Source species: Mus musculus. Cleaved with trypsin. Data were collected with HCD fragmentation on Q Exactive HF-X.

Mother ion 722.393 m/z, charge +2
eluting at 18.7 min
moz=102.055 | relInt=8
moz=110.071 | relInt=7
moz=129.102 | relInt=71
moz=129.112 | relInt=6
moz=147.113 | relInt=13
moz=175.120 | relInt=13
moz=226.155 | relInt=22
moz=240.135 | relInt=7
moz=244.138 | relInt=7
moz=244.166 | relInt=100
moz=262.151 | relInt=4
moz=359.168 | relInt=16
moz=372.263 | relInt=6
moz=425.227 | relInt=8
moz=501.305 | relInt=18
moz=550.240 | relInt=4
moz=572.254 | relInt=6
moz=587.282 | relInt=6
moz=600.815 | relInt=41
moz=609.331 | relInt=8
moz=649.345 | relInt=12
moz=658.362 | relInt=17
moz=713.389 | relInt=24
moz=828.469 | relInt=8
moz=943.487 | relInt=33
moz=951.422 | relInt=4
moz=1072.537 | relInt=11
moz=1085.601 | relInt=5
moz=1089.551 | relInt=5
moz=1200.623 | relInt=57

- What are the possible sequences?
  1. RSDVELKDEKPK: 99%

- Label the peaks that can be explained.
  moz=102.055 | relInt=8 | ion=imm E
moz=110.071 | relInt=7 | ion=none
moz=129.102 | relInt=71 | ion=y1-H2O
moz=129.112 | relInt=6 | ion=a1
moz=147.113 | relInt=13 | ion=y1
moz=175.120 | relInt=13 | ion=none
moz=226.155 | relInt=22 | ion=y2-H2O
moz=240.135 | relInt=7 | ion=none
moz=244.138 | relInt=7 | ion=b2
moz=244.166 | relInt=100 | ion=y2
moz=262.151 | relInt=4 | ion=none
moz=359.168 | relInt=16 | ion=b3
moz=372.263 | relInt=6 | ion=y3
moz=425.227 | relInt=8 | ion=none
moz=501.305 | relInt=18 | ion=y4
moz=550.240 | relInt=4 | ion=none
moz=572.254 | relInt=6 | ion=none
moz=587.282 | relInt=6 | ion=b5
moz=600.815 | relInt=41 | ion=b10²⁺
moz=609.331 | relInt=8 | ion=none
moz=649.345 | relInt=12 | ion=b11²⁺
moz=658.362 | relInt=17 | ion=none
moz=713.389 | relInt=24 | ion=prec-H2O²⁺
moz=828.469 | relInt=8 | ion=b7
moz=943.487 | relInt=33 | ion=b8
moz=951.422 | relInt=4 | ion=none
moz=1072.537 | relInt=11 | ion=b9
moz=1085.601 | relInt=5 | ion=none
moz=1089.551 | relInt=5 | ion=none
moz=1200.623 | relInt=57 | ion=b10

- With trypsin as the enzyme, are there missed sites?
  Uncut after R1 and K7; total 2.

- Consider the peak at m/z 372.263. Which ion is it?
  The signal at m/z 372.263 is annotated y3: the last 3 residues (KPK), charge 1+.

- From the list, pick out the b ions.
  b2, b3, b5, b7, b8, b9, b10 and b11.